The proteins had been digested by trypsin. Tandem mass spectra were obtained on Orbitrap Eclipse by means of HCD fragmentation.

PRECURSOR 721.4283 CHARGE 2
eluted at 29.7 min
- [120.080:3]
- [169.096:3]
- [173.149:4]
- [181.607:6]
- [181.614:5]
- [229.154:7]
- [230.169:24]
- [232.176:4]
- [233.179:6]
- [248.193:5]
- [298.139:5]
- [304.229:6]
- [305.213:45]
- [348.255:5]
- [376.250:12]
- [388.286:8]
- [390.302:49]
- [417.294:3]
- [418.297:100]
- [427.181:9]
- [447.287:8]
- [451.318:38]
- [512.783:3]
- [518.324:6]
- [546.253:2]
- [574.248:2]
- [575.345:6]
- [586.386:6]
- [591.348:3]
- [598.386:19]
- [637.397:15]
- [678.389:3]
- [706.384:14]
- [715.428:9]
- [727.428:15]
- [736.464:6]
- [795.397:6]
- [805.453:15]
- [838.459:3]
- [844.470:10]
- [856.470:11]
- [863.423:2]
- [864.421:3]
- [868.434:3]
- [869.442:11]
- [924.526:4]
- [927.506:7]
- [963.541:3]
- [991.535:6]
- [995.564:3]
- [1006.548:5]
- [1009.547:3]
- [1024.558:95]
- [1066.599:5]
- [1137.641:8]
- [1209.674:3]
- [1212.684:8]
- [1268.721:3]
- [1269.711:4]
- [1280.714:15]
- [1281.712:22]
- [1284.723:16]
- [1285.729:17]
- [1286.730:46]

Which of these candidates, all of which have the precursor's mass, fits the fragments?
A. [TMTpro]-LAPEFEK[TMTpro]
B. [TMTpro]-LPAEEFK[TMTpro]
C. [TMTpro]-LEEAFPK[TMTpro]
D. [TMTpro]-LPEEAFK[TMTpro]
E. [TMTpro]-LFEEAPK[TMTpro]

(B)
Counting the matched b and y ions gives 9 for A, 12 for B, 5 for C, 8 for D and 5 for E.

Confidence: 99%
Explained peaks:
mz,ion
418.297,b1
1024.558,y6
390.302,a1
305.213,tag ion
451.318,y1
598.386,y2
727.428,y3
856.470,y4
844.470,b5
715.428,b4
427.181,int PAEE
927.506,y5
586.386,b3
991.535,b6
1006.548,y6-H2O
298.139,int PAE
512.783,y6²⁺
963.541,a6
120.080,F immonium
838.459,y4-H2O
169.096,int PA
574.248,int PAEEF